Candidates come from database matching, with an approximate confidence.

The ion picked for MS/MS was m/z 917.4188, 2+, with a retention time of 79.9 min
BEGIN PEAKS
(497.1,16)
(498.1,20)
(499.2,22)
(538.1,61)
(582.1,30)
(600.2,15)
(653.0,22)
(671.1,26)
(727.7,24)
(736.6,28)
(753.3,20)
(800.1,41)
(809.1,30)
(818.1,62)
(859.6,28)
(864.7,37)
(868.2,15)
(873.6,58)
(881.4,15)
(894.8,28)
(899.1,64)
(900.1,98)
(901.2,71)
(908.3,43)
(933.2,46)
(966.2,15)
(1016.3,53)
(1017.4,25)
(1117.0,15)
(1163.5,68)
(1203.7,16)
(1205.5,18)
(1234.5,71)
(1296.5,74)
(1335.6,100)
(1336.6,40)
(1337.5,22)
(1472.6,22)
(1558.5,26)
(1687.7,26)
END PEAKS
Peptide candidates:
* PTYHTAFDTFDYVEK (0.99)
Mass error: -1.5 ppm
Share of listed intensity explained: 61%
Backbone bonds with an ion: 10 of 14
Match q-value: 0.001
Measured neutral mass: 1832.823 Da
Stretches of unproven order: P1-Y3, F10-D11, Y12-V13
Assignments:
- b4, 499.2
- y4, 538.1
- b5-H2O or y9++, 582.1
- b5, 600.2
- y5 or b6-H2O, 653.0
- b6, 671.1
- y12-H2O++, 727.7
- y12++, 736.6
- y6, 800.1
- b7, 818.1
- parent-H2O++, 908.3
- b8, 933.2
- y8, 1016.3
- y8 M+1, 1017.4
- y9, 1163.5
- y10, 1234.5
- b11, 1296.5
- y11, 1335.6
- y11 M+1, 1336.6
- y12, 1472.6
- b13, 1558.5
- b14, 1687.7

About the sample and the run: Digested with trypsin. These are CID spectra acquired on Orbitrap Fusion Lumos. The fragment scans are low resolution (about ±0.5 m/z).